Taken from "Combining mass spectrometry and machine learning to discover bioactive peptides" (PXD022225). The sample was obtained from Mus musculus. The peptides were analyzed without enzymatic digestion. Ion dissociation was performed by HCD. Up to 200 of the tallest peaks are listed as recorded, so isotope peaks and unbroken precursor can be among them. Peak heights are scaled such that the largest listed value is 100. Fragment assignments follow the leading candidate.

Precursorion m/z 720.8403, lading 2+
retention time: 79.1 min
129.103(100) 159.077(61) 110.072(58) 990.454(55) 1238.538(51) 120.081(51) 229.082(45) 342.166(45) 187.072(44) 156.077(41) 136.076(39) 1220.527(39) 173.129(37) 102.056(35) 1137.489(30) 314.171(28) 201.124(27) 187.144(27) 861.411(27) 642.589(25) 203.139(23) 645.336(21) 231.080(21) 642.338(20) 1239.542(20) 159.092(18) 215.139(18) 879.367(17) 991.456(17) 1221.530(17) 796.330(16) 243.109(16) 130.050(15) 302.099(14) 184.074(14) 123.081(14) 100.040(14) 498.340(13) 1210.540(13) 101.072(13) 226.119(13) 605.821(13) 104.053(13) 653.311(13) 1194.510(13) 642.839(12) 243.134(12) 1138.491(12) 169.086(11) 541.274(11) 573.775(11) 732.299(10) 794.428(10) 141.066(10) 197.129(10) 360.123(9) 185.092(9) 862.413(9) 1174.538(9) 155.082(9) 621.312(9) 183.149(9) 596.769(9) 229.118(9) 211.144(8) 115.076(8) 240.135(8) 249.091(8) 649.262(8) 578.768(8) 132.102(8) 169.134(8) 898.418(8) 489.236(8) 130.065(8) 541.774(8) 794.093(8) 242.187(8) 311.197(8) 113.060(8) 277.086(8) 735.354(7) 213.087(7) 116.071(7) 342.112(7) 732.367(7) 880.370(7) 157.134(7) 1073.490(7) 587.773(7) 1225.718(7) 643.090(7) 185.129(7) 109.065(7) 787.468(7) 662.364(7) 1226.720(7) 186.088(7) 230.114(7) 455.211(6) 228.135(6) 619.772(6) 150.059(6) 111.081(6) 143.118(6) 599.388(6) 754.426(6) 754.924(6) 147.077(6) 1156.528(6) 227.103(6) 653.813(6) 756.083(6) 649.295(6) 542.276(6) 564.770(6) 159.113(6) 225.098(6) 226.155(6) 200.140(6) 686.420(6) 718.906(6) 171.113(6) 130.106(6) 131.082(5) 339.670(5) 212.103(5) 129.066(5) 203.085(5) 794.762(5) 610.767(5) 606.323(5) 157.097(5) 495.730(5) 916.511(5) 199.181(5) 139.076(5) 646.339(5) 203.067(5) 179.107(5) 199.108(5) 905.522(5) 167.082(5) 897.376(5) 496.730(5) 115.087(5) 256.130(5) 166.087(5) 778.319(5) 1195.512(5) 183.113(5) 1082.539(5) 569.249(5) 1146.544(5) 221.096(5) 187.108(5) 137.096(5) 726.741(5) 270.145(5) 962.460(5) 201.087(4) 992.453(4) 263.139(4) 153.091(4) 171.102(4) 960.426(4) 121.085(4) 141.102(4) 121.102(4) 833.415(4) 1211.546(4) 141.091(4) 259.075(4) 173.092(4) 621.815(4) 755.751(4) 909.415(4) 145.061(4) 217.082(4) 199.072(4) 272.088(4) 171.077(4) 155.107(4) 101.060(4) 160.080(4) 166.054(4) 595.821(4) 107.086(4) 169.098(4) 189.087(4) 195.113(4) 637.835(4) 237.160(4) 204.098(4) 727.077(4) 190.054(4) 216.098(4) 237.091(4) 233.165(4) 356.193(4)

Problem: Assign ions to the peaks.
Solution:
m/z 100.040: b_1
m/z 102.056: immonium E
m/z 104.053: immonium M
m/z 120.081: immonium F
m/z 121.085: immonium F isotope
m/z 185.129: y_2-H2O
m/z 201.087: a_2
m/z 203.139: y_2
m/z 229.082: b_2
m/z 314.171: a_3
m/z 342.166: b_3
m/z 489.236: b_4
m/z 495.730: b_8^2
m/z 569.249: b_9^2
m/z 610.767: b_10-H2O^2
m/z 619.772: b_10^2
m/z 645.336: b_5
m/z 646.339: b_5 isotope
m/z 732.367: b_6
m/z 833.415: a_7
m/z 861.411: b_7
m/z 862.413: b_7 isotope
m/z 962.460: a_8
m/z 990.454: b_8
m/z 991.456: b_8 isotope
m/z 992.453: b_8 2nd isotope
m/z 1073.490: b_9-CH4SO
m/z 1137.489: b_9
m/z 1138.491: b_9 isotope
m/z 1174.538: b_10-CH4SO
m/z 1210.540: a_10
m/z 1211.546: a_10 isotope
m/z 1220.527: b_10-H2O
m/z 1221.530: b_10-H2O isotope
m/z 1238.538: b_10
m/z 1239.542: b_10 isotope

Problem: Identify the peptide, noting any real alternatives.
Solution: [Acetyl]-GELFRSEEM[Oxidation]TLA
Confidence in the match: 99%

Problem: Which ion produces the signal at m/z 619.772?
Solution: That's b_10^2 at m/z 619.772, in other words the first 10 residues (GELFRSEEMT), charge 2+.

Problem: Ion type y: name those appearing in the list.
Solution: y2.